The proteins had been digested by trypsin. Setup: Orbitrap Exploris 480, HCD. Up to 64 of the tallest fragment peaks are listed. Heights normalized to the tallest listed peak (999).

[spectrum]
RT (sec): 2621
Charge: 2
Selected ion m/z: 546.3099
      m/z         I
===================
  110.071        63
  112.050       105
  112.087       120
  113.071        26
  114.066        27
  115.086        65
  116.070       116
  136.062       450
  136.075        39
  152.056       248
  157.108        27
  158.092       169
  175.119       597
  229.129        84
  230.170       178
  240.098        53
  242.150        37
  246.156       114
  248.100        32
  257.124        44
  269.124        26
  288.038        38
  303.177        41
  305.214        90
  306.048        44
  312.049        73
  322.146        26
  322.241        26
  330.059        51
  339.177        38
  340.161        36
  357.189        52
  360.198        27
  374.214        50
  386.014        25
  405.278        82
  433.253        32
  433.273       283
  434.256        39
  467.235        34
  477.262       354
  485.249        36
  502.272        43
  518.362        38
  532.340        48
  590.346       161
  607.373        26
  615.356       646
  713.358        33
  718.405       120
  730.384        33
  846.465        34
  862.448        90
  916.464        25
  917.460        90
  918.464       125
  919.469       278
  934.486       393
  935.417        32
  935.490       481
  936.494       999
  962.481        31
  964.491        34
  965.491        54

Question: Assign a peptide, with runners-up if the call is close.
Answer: (+304.21)-GDIQQAR (prob. 0.99)

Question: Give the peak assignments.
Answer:
175.12	y1 +R
246.16	y2 +A
374.21	y3 +Q
502.27	y4 +Q
615.36	y5 +I
730.38	y6 +D
477.26	b2 +(+304.21)-GD
590.35	b3 +I
718.41	b4 +Q
846.47	b5 +Q
157.11	y1-H2O
158.09	y1-NH3
229.13	y2-NH3
357.19	y3-NH3
485.25	y4-NH3
713.36	y6-NH3
112.09	imm(R-NH3)
305.21	intact tag

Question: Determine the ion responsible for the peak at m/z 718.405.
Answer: The signal at m/z 718.405 corresponds to b4, namely the first 4 residues (GDIQ), charge 1+.

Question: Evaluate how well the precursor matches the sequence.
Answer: Compared with the calculated m/z (546.3101), the error amounts to -0.3 ppm.

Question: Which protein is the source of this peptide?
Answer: BAG family molecular chaperone regulator 5 (BAG5, Q9UL15), residues 62 to 68.

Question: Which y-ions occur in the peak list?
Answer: y1, y2, y3, y4, y5 and y6.